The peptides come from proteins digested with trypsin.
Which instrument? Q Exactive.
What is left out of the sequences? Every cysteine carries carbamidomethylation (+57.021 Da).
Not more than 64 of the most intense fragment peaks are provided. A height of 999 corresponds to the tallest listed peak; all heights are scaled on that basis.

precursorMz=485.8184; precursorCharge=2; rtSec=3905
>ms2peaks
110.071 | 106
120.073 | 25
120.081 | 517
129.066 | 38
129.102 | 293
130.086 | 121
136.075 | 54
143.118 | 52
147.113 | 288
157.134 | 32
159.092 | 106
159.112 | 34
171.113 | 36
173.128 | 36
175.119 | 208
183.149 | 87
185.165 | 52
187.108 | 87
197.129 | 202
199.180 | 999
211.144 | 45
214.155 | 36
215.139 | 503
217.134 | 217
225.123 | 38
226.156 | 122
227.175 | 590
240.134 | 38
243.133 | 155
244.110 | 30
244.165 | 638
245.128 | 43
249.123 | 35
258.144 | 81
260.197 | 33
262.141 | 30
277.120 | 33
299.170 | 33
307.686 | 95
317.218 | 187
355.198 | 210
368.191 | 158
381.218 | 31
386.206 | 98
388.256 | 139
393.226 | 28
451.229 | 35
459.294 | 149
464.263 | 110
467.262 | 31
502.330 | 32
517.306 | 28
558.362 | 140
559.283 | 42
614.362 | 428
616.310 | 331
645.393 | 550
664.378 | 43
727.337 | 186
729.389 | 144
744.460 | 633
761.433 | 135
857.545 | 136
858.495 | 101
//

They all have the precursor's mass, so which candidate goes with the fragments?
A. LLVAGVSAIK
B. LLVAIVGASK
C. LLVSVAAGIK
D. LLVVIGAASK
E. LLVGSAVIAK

Answer: C (LLVSVAAGIK). Looking at matched b and y ions, we get 6 for A, 5 for B, 10 for C, 5 for D and 5 for E.

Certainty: 0.99
Fragment assignments:
m/z 199.18: a2
m/z 744.46: y8
m/z 227.18: b2
m/z 645.39: y7
m/z 129.10: y1-H2O
m/z 147.11: y1
m/z 317.22: y3
m/z 459.29: y5
m/z 558.36: y6
m/z 388.26: y4
m/z 857.55: y9
m/z 130.09: y1-NH3
m/z 258.14: int(SVA)
m/z 240.13: int(SVA-H2O)
m/z 299.17: int(VAAG)
m/z 260.20: y2